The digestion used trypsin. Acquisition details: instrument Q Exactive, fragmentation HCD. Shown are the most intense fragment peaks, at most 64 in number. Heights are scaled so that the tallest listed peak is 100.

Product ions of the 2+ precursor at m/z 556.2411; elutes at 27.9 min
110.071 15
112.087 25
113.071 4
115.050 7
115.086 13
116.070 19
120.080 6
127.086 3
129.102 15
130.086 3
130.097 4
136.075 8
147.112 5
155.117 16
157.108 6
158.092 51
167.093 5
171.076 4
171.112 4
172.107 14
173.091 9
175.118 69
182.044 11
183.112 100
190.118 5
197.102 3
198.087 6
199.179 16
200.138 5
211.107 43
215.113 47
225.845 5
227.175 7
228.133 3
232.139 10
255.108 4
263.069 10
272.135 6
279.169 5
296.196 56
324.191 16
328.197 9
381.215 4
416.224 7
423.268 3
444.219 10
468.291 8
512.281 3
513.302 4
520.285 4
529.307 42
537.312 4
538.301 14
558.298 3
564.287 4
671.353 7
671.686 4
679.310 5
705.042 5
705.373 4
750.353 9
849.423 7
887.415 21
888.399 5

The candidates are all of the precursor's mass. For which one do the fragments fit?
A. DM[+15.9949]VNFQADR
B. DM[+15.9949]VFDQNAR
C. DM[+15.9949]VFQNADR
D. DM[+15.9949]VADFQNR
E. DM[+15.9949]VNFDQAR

(D)

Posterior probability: 98%
Matched peaks:
R-17 immonium	112.087
F immonium	120.080
y1-18	157.108
y1-17	158.092
y1	175.118
b2	263.069
y2-17	272.135
y4	564.287
y5	679.310
y6	750.353
y7	849.423